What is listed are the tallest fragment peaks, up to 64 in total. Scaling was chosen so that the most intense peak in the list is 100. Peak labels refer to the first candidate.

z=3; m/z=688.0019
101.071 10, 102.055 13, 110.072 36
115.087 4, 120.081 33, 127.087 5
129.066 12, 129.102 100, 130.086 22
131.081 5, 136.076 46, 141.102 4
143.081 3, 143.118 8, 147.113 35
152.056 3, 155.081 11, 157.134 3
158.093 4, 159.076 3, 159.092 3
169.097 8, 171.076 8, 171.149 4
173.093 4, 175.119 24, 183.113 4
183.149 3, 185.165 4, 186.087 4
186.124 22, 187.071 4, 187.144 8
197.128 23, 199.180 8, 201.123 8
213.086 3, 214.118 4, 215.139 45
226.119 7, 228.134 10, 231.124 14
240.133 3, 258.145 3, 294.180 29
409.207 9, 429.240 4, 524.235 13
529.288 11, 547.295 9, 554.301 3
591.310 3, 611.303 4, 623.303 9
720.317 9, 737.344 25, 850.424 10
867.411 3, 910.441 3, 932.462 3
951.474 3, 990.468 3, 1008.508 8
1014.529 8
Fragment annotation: 147.113 y1 | 294.180 y2 | 409.207 y3 | 524.235 y4 | 623.303 y5 | 737.344 y6 | 850.424 y7 | 951.474 y8 | 1008.508 y9 | 910.441 y16++ | 129.102 y1-H2O | 130.086 y1-NH3 | 720.317 y6-NH3 | 547.295 b5-H2O | 102.055 a1 | 215.139 a2 | 131.081 int. GT-CO | 159.076 int. GT | 186.124 int. GK | 214.118 int. NV | 228.134 int. IN | 110.072 imm H | 120.081 imm F
Best match: EIGKHINM[+15.9949]DGTINVDDFK 0.99
Mods: oxidation on M8 | Elemental formula: C88H140N24O31S | Explained intensity: 60% | Backbone bonds with an ion: 10 of 17 | Order taken from the database: E1-I2, G3-D9

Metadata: The sample was sourced from Homo sapiens. Sample details: material: primary fibroblasts; treatment: untreated control; extract: nuclear protein fraction; method: LC-MS/MS Q Exactive, data-dependent, label-free. Enzyme used for proteolysis: trypsin. The method of fragmentation was HCD.